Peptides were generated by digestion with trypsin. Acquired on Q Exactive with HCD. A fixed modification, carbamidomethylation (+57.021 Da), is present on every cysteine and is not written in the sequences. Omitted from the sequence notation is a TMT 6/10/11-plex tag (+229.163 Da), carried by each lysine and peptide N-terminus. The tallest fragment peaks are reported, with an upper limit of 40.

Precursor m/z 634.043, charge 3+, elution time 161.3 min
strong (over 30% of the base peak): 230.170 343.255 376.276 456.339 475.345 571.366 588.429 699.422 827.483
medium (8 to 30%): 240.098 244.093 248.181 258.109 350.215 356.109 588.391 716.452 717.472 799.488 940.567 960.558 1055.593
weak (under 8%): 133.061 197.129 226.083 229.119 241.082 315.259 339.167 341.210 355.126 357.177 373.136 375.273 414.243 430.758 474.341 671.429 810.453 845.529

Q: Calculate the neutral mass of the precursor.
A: With 1.00728 as the proton mass, (m/z − 1.00728) × 3 = 1899.107 Da.

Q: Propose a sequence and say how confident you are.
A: LLDQQLDQELVK, 99%

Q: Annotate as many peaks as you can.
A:
229.119  internal LD
230.170  intact tag
240.098  internal QE-H2O
244.093  internal DQ
258.109  internal QE
315.259  a_1
343.255  b_1
355.126  internal DQE-H2O
357.177  internal LDQ
373.136  internal DQE
376.276  y_1
456.339  b_2
475.345  y_2
571.366  b_3
588.429  y_3
671.429  a_4
699.422  b_4
717.472  y_4
799.488  a_5
810.453  b_5-NH3
827.483  b_5
845.529  y_5
940.567  b_6
960.558  y_6
1055.593  b_7

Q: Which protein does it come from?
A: Involucrin (IVL, P07476), residues 129 to 140.